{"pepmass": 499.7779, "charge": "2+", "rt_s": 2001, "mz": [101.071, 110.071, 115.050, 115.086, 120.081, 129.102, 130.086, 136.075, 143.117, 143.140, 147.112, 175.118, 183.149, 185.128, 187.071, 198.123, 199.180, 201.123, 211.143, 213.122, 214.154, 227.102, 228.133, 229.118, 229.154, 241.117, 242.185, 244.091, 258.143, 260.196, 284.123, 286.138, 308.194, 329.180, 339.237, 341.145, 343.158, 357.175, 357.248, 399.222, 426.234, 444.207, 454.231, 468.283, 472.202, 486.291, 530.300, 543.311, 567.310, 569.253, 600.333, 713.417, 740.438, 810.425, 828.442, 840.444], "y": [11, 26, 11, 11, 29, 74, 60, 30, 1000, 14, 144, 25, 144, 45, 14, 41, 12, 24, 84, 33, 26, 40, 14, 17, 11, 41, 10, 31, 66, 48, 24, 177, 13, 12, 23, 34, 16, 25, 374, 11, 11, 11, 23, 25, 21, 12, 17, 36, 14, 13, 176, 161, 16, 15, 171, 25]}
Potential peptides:
1) [+57.0215]-LSPASEPLK 65%
2) [+57.0215]-LSPASELPK 5%
3) another sequence or form 30%
Neutral mass: 997.541 Da
Ions assigned, assuming the first: a1 at 143.117; y3 at 357.248; y8 at 828.442; internal-PL-CO at 183.149; y1 at 147.112; internal-PL at 211.143; y1-H2O at 129.102; b2 at 258.143; y1-NH3 at 130.086; y2 at 260.196; internal-EP at 227.102; y4-H2O at 468.283; y3-H2O at 339.237; internal-SPAS at 343.158; y8-H2O at 810.425; y4 at 486.291; b4 at 426.234; y2-H2O at 242.185

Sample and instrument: The study covers Mycobacterium tuberculosis and Homo sapiens. Sample details: extract: FASP tryptic digest. Proteins were subjected to digestion with trypsin. Mass spectrometer: Q Exactive. Fragmentation method: HCD.